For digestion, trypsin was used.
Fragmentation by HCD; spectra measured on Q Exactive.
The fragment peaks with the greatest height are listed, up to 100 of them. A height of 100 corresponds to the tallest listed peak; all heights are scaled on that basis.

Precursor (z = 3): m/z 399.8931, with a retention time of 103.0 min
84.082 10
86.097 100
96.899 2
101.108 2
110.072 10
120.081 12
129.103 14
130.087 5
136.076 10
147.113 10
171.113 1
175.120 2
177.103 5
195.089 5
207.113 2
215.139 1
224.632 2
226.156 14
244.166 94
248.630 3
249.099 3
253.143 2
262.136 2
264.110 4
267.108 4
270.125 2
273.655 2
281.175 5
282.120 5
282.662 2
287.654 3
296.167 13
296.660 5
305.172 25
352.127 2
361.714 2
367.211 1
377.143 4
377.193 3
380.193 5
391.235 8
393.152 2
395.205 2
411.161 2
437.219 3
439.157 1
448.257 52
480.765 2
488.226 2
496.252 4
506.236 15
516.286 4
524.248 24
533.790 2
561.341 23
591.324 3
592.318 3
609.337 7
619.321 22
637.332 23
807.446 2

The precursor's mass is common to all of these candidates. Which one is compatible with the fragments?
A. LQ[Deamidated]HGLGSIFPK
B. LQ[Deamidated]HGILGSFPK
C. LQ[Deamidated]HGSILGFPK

C, i.e. LQ[Deamidated]HGSILGFPK.

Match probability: 98%
Assignments: 147.113 = y(1), 244.166 = y(2), 391.235 = y(3), 448.257 = y(4), 224.632 = y(4)++, 561.341 = y(5), 281.175 = y(5)++, 380.193 = b(3), 437.219 = b(4), 524.248 = b(5), 637.332 = b(6), 807.446 = b(8), 129.103 = y(1)-H2O, 130.087 = y(1)-NH3, 226.156 = y(2)-H2O, 533.790 = y(10)-H2O++, 506.236 = b(5)-H2O, 619.321 = b(6)-H2O, 215.139 = a(2), 496.252 = a(5), 609.337 = a(6), 171.113 = internal LG, 195.089 = internal HG, 264.110 = internal HGS-H2O, 267.108 = internal Q[Deamidated]H, 282.120 = internal HGS, 395.205 = internal HGSI, 411.161 = internal Q[Deamidated]HGS, 84.082 = immonium K-NH3, 86.097 = immonium L/I, 101.108 = immonium K, 110.072 = immonium H, 120.081 = immonium F